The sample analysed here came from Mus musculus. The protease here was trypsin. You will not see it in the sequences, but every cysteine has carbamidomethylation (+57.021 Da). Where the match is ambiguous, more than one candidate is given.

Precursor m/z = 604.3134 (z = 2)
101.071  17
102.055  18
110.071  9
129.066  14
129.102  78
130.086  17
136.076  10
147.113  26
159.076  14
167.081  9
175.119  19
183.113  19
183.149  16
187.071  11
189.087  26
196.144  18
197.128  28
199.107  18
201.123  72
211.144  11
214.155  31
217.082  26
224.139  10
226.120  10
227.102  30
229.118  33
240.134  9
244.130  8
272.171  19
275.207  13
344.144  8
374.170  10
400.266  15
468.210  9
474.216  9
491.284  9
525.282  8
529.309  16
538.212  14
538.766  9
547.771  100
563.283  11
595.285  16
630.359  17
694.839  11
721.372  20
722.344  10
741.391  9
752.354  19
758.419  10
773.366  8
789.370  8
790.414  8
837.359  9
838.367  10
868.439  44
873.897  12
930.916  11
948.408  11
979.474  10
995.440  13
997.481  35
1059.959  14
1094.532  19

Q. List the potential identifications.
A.
  LPEFTESEKK (prob. 99%)

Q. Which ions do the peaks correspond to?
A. y1 = 147.113 | y2 = 275.207 | y4 = 491.284 | y6 = 721.372 | y7 = 868.439 | y8 = 997.481 | y9 = 1094.532 | y9++ = 547.771 | b2 = 211.144 | y1-H2O = 129.102 | y1-NH3 = 130.086 | y8-H2O = 979.474 | y9-H2O++ = 538.766 | a2 = 183.149 | internal PEF = 374.170 | internal ESEK = 474.216 | imm E = 102.055
Probably co-isolated: IDLDAEDKEENGADDRTEEDQTEKPR, 5+, precursor 604.47. Ions: y1 = 175.119 | b2 = 229.118 | y2 = 272.171 | y3 = 400.266 | y4 = 529.309 | y5 = 630.359 | y6 = 758.419